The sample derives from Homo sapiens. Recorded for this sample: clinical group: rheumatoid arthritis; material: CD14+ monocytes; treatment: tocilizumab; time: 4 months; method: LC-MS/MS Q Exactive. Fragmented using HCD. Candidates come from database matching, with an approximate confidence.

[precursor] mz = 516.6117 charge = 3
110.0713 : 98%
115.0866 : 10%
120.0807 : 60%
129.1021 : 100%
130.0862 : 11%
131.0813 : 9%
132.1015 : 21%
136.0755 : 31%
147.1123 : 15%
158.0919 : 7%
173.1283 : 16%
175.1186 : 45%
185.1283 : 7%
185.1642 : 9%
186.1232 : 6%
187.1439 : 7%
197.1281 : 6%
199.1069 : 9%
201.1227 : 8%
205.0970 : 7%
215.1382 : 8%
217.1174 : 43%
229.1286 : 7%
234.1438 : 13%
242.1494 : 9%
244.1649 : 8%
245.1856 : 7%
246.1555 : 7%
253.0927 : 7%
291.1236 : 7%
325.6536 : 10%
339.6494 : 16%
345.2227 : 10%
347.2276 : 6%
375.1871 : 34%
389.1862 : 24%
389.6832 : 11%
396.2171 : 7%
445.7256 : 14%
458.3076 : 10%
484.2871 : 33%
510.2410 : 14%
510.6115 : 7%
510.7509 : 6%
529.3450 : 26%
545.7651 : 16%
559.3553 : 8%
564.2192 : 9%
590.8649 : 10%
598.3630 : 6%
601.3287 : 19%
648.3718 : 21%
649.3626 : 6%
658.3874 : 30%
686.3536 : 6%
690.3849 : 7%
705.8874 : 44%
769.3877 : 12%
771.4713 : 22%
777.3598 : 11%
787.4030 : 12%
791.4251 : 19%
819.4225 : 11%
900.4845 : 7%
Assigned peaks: 110.0713 -> imm(H), 158.0919 -> y1-17, 175.1186 -> y1, 185.1283 -> internal AL, 197.1281 -> internal PV, 229.1286 -> y2-17, 246.1555 -> y2, 253.0927 -> b2, 291.1236 -> b5^2, 339.6494 -> b6^2, 345.2227 -> y3, 389.1862 -> b7^2, 445.7256 -> b8^2, 458.3076 -> y4, 510.2410 -> b9^2, 510.6115 -> prec-18^3, 529.3450 -> y5, 545.7651 -> b10^2, 564.2192 -> b5-17, 590.8649 -> y11^2, 648.3718 -> y12^2, 658.3874 -> y6, 705.8874 -> y13^2, 771.4713 -> y7, 777.3598 -> b7
Peptide candidates:
* HDDRGPVLEALVAR 0.99
Mods: none
Calculated monoisotopic mass: 1546.8216 Da
Mass error: -5.4 ppm
Matched intensity: 43%
Order not shown by the fragments: R4-G5